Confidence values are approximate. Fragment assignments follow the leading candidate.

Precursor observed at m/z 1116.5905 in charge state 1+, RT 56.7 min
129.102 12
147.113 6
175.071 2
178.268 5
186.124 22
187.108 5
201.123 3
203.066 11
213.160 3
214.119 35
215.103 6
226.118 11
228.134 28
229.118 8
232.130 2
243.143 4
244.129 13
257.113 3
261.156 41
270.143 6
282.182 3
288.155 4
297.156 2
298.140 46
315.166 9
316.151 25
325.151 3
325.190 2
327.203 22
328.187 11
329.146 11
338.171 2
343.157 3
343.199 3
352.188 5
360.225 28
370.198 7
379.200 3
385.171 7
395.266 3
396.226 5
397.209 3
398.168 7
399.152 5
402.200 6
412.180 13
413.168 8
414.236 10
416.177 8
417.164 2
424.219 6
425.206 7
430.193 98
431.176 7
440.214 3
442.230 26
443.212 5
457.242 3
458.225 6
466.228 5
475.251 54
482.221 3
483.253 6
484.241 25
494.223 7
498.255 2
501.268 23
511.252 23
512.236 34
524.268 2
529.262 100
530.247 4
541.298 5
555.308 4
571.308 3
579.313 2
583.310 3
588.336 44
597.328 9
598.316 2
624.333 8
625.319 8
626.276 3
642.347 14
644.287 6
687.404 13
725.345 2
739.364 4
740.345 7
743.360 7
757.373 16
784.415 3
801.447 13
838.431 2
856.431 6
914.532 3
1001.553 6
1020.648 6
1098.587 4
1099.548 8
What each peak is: 147.113 is y1 +K, 261.156 is y2 +N, 360.225 is y3 +V, 475.251 is y4 +D, 588.336 is y5 +I, 687.404 is y6 +V, 801.447 is y7 +N, 914.532 is y8 +I, 203.066 is b2 +DS, 316.151 is b3 +I, 430.193 is b4 +N, 529.262 is b5 +V, 642.347 is b6 +I, 757.373 is b7 +D, 129.102 is y1-H2O, 243.143 is y2-H2O, 457.242 is y4-H2O, 571.308 is y5-NH3, 784.415 is y7-NH3, 511.252 is b5-H2O, 512.236 is b5-NH3, 624.333 is b6-H2O, 625.319 is b6-NH3, 739.364 is b7-H2O, 740.345 is b7-NH3, 838.431 is b8-H2O, 175.071 is a2, 288.155 is a3, 402.200 is a4, 501.268 is a5, 1098.587 is p-H2O, 186.124 is internal NV-CO, 187.108 is internal DV-CO, 201.123 is internal SI, 213.160 is internal VI, 214.119 is internal NV, 215.103 is internal DV, 228.134 is internal IN, 229.118 is internal ID, 297.156 is internal SIN-H2O, 315.166 is internal SIN, 327.203 is internal INV, 328.187 is internal VID, 329.146 is internal DVN, 414.236 is internal SINV, 442.230 is internal NVID
Candidates:
- DSINVIDVNK, probability 99%
PTMs: none
Molecular formula: C47H81N13O18
Theoretical neutral mass: 1115.5823 Da
Mass error: +0.9 ppm
Cleavages seen: 8 of 9
Organism: Homo sapiens
Order taken from the database: D1-S2

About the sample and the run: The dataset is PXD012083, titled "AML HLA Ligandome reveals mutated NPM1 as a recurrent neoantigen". The material is from Homo sapiens. The sample: clinical group: acute myeloid leukemia; extract: HLA-bound peptides (immunoprecipitation). The experiment did not involve protease digestion of the sample. The fragments were produced by HCD.